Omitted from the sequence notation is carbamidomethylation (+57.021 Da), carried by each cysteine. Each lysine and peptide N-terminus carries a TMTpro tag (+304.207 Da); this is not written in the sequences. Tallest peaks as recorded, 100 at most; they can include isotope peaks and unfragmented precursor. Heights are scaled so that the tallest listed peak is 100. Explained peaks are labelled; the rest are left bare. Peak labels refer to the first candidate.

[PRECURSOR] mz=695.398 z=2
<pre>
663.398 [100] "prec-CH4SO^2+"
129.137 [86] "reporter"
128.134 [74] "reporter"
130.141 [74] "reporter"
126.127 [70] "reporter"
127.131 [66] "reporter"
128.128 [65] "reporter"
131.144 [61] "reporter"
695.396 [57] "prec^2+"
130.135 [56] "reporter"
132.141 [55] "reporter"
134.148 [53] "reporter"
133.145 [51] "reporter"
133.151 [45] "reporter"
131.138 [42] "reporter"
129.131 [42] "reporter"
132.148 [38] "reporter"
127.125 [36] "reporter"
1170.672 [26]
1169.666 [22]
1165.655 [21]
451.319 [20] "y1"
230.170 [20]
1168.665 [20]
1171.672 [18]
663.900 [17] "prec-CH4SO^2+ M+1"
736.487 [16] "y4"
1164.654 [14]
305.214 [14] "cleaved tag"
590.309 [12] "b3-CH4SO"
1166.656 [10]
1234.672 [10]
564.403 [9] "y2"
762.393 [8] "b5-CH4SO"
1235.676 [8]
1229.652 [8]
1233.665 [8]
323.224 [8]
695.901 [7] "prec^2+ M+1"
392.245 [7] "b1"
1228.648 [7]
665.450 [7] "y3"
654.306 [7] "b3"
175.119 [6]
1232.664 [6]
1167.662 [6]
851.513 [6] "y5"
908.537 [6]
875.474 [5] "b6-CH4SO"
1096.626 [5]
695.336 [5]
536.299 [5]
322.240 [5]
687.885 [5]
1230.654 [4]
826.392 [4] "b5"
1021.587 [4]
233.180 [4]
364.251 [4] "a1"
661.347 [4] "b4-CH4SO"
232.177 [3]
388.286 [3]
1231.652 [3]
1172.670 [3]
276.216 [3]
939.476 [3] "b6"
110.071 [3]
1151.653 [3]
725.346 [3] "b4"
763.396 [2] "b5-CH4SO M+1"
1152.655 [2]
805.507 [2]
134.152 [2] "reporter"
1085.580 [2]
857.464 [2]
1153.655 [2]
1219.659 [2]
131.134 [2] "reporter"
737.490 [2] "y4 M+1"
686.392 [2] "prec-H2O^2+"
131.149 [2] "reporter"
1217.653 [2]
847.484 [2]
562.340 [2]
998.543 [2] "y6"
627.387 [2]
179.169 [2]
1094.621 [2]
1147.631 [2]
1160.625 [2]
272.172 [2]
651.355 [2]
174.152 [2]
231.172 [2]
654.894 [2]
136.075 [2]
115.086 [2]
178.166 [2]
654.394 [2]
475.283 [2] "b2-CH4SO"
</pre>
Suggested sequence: SM(ox)DATLK, probability 0.99
Share of listed intensity explained: 79%
Bonds covered: 6 of 6
From protein: Charged multivesicular body protein 1b (CHMP1B, Q7LBR1)
Protein positions: 98-104
Taxon: Homo sapiens

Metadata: The specimen is from Homo sapiens. Proteins were proteolysed with trypsin. Setup: Orbitrap Exploris 480, HCD.